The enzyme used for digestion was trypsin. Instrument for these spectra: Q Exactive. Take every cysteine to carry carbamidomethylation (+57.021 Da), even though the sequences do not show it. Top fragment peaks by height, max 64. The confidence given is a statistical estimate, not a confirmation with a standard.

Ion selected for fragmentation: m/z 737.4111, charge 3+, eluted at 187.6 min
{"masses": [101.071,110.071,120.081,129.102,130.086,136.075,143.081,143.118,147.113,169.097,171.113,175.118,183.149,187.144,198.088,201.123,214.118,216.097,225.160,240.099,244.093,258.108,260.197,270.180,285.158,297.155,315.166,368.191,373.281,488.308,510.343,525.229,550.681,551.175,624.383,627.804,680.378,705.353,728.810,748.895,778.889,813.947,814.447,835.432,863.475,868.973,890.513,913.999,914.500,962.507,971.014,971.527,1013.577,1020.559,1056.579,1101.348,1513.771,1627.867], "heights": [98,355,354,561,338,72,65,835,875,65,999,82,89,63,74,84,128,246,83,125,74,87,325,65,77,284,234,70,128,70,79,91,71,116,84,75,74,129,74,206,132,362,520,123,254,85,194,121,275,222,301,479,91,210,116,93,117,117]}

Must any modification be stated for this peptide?
None to report.

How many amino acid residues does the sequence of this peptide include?
Length: 19 residues.

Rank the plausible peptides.
VAVNTVIQNEKEFLDHIIK (99%)

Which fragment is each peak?
y1 147.11 | y2 260.20 | y3 373.28 | y3++ 187.14 | y4 510.34 | y13++ 813.95 | y14++ 863.48 | y15++ 914.00 | y16++ 971.01 | y17++ 1020.56 | b2 171.11 | b3 270.18 | y1-H2O 129.10 | y1-NH3 130.09 | y12-NH3++ 748.90 | y16-NH3++ 962.51 | a2 143.12 | internal-NT-H2O 198.09 | internal-TV 201.12 | internal-VN 214.12 | internal-NT 216.10 | internal-NE 244.09 | internal-AVN 285.16 | internal-VNT-H2O 297.16 | internal-VNT 315.17 | Imm-Q 101.07 | Imm-H 110.07 | Imm-F 120.08 | y13++ 13C 814.45

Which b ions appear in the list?
b2 and b3.

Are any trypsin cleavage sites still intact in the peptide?
1, on the C-terminal side of K11.

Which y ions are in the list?
y1, y2, y3, y4, y13, y14, y15, y16 and y17.

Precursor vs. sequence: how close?
The error is +0.4 ppm, given a calculated m/z of 737.4108.